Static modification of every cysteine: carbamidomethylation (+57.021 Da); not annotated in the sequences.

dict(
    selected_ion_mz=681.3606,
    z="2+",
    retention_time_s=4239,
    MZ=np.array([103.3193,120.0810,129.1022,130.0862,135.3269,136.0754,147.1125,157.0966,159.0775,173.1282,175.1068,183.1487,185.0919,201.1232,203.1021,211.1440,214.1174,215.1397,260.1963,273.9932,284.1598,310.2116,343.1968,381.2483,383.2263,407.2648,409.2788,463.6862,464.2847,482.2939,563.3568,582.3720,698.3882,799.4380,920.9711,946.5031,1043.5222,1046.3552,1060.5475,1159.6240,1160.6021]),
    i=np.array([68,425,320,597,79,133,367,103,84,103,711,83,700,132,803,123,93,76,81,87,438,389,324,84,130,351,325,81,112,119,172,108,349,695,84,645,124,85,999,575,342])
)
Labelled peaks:
- y1, 147.1125
- y2, 260.1963
- y3, 407.2648
- y5, 698.3882
- y6, 799.4380
- y7, 946.5031
- y8, 1060.5475
- y9, 1159.6240
- b2, 203.1021
- y1-18, 129.1022
- y1-17, 130.0862
- y8-17, 1043.5222
- b2-18, 185.0919
- b3-18, 284.1598
- a2, 175.1068
- internal TV-28, 173.1282
- internal TV, 201.1232
- internal VN, 214.1174
- imm F, 120.0810
- imm Y, 136.0754
Peptide: TTVNFTYQFLK
ID confidence: very strong
Calculated monoisotopic mass: 1360.7027 Da
Mass error: +2.9 ppm
Protein's organism: Homo sapiens
Stretches of unproven order: Y7-Q8

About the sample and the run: Sample organism: Homo sapiens. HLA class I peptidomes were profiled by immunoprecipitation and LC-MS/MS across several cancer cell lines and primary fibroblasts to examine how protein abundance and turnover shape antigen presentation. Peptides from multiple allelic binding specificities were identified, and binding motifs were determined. The sample: strain: SUP-B15; material: cells; extract: HLA class I bound peptides (immunoprecipitation); method: Q Exactive. Spectra were acquired by HCD fragmentation.